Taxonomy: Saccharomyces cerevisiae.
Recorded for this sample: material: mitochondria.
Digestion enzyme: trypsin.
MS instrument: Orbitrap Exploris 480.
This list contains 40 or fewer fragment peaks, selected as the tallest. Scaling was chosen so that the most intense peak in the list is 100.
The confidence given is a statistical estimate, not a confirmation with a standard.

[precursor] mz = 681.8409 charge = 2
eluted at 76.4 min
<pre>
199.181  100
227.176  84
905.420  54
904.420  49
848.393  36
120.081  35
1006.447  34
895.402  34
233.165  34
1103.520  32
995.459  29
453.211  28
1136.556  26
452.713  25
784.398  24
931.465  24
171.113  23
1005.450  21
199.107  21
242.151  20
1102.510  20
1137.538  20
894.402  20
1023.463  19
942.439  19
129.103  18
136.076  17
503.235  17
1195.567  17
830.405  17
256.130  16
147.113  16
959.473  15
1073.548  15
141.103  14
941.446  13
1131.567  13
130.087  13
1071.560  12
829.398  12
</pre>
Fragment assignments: 120.081 is Imm-F | 129.103 is y1-18 | 130.087 is y1-17 | 147.113 is y1 | 233.165 is a2 | 452.713 is y8(2+) | 453.211 is y8(2+) iso1 | 503.235 is y9(2+) | 904.420 is y8 | 905.420 is y8 iso1 | 1005.450 is y9 | 1102.510 is y10
Candidate peptides:
1) IFPTPNGEMTQK (0.90)
Formula: C60H95N15O19S
Mass error: +1.7 ppm
Intensity explained: 31%
Bond coverage: 4 of 11
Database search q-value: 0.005
Protein: Mitochondrial 2-oxodicarboxylate carrier 1 (ODC1, Q03028)
Precursor neutral mass: 1361.667 Da